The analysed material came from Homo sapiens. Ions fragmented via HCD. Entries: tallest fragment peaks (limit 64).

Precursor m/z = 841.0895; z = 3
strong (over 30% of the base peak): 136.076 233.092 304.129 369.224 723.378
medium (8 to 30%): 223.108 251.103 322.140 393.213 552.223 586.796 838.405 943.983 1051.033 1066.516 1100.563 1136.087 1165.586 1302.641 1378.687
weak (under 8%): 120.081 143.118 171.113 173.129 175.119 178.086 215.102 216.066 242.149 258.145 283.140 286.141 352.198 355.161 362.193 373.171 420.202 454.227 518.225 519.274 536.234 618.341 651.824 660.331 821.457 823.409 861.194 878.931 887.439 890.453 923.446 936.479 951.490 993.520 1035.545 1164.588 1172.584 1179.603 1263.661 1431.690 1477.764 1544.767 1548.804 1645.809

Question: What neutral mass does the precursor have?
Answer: The neutral mass is 2520.247 Da, from (m/z − 1.00728) × 3.

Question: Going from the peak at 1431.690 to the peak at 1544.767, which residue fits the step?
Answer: Peak-to-peak difference 113.077; matches leucine or isoleucine (L/I), residue mass 113.084.

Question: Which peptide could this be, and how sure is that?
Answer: YSAVDVLQTLEHVDLDPQEPPR
Confidence: very strong, 99%
Other contenders: -

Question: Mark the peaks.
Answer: 136.076 is Y immonium; 143.118 is int. AV-CO; 171.113 is int. AV; 175.119 is y1; 215.102 is int. VD; 223.108 is a2; 233.092 is b2-H2O; 242.149 is int. LQ; 251.103 is b2; 258.145 is int. SAV; 286.141 is int. AVD; 304.129 is b3-H2O; 322.140 is b3; 352.198 is y3-NH3; 355.161 is int. PQE; 362.193 is y6 2+; 369.224 is y3; 373.171 is int. SAVD; 454.227 is int. LDPQ; 518.225 is b5-H2O; 536.234 is b5; 651.824 is y11 2+; 723.378 is y6; 823.409 is y14 2+; 838.405 is y7; 878.931 is y15-NH3 2+; 887.439 is y15 2+; 943.983 is y16 2+; 951.490 is y8; 993.520 is y17 2+; 1051.033 is y18 2+; 1066.516 is y9; 1100.563 is y19 2+; 1136.087 is y20 2+; 1165.586 is y10; 1179.603 is y21 2+; 1302.641 is y11; 1431.690 is y12; 1544.767 is y13; 1645.809 is y14

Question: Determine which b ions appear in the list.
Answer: b2, b3 and b5.

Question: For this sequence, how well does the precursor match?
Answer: We calculate m/z 841.0905, so the error is -1.2 ppm.

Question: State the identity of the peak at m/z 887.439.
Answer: m/z: 887.439 | Ion: y15 2+ | Description: the last 15 residues (QTLEHVDLDPQEPPR), charge 2+

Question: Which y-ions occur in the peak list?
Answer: y1, y3, y6, y7, y8, y9, y10, y11, y12, y13, y14, y15, y16, y17, y18, y19, y20 and y21.